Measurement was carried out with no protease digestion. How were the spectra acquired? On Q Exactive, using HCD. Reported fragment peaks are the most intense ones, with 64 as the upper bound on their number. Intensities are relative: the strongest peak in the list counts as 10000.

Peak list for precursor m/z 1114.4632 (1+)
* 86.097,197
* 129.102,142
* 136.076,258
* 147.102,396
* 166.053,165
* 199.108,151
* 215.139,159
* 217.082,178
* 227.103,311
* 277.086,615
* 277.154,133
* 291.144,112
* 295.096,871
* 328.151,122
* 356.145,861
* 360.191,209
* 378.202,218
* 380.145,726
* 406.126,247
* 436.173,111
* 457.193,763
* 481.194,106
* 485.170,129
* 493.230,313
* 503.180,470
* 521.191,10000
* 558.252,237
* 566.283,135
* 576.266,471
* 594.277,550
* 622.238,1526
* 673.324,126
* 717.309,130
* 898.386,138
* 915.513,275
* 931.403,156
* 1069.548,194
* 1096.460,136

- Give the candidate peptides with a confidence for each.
  SEYLTPEEM(ox) (confidence 99%)

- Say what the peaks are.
  y4+ at 521.191, y5+ at 622.238, y2+ at 295.096, internal-PEE at 356.145, y4-CH4SO+ at 457.193, b3+ at 380.145, y2-H2O+ at 277.086, b5+ at 594.277, b5-H2O+ at 576.266, y4-H2O+ at 503.180, b4+ at 493.230, internal-PE at 227.103, Y immonium at 136.076, y3-H2O+ at 406.126, internal-YLT at 378.202, internal-YLT-H2O at 360.191, L/I immonium at 86.097, b2+ at 217.082, y1+ at 166.053, internal-LT at 215.139, b8-H2O+ at 931.403, internal-TP at 199.108, y7+ at 898.386, a5+ at 566.283, internal-YL at 277.154, y6-H2O+ at 717.309, b6-H2O+ at 673.324, internal-TPE at 328.151

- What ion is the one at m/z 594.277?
  m/z 594.277 corresponds to b5+, i.e. the first 5 residues (SEYLT), charge 1+.

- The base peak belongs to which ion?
  The ion observed at m/z 521.191 is y4+. It represents the last 4 residues (PEEM), charge 1+.

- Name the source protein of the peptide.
  U4/U6.U5 tri-snRNP-associated protein 1 (SART1, O43290), residues 388 to 396.